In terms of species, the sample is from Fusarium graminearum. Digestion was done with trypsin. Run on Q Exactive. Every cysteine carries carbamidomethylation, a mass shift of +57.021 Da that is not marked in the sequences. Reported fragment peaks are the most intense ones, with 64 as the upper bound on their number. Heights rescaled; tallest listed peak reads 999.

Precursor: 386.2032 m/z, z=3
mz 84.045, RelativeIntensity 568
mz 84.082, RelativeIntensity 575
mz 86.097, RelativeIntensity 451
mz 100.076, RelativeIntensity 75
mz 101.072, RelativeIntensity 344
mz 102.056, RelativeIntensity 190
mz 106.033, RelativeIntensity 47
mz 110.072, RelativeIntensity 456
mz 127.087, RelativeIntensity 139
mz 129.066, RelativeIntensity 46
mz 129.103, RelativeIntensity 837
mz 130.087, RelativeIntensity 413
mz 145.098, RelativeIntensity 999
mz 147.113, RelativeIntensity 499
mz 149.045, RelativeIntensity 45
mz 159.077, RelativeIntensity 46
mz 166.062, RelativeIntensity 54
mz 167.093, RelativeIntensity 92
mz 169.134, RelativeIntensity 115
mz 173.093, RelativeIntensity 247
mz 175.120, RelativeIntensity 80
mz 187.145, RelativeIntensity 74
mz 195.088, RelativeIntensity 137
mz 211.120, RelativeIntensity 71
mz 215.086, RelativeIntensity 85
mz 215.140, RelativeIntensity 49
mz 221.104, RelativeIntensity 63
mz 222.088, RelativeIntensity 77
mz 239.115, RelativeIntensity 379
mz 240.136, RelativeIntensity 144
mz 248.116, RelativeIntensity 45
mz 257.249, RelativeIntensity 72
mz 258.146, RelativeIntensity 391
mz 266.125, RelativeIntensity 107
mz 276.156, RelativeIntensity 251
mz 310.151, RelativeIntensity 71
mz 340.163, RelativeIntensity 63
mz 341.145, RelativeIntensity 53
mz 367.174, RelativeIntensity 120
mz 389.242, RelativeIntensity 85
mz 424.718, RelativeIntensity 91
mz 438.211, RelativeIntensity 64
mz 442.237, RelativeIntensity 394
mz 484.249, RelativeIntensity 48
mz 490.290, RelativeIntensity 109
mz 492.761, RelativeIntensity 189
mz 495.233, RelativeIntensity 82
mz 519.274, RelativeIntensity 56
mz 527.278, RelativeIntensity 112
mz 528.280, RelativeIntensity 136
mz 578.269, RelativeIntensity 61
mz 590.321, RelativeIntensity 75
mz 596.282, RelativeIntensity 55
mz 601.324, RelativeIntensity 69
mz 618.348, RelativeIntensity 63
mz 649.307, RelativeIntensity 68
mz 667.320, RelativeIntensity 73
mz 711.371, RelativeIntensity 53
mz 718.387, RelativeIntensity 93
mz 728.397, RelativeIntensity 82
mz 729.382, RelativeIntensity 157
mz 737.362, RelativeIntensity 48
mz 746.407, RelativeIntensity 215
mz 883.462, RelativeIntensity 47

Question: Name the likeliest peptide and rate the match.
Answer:
1) TATHQQTIEK, 0.99

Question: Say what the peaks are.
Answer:
84.045,imm E-H2O
84.082,imm K-NH3
86.097,imm L/I
101.072,imm Q
102.056,imm E
110.072,imm H
129.103,y1-H2O+
130.087,y1-NH3+
145.098,a2+
147.113,y1+
173.093,b2+
187.145,TI-CO internal
211.120,TH-CO internal
215.140,TI internal
221.104,TH-H2O internal
239.115,TH internal
258.146,y2-H2O+
266.125,HQ internal
276.156,y2+
310.151,ATH internal
367.174,THQ internal
389.242,y3+
438.211,ATHQ internal
442.237,y7++
484.249,y8-NH3++
490.290,y4+
492.761,y8++
495.233,THQQ internal
519.274,y9-H2O++
528.280,y9++
601.324,y5-NH3+
618.348,y5+
649.307,b6-H2O+
667.320,b6+
728.397,y6-H2O+
729.382,y6-NH3+
746.407,y6+
883.462,y7+

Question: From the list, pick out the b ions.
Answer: b2 and b6.

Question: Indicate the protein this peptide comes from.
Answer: Probable kinetochore protein SPC25 (SPC25, Q4IMM0, Gibberella zeae), residues 92 to 101.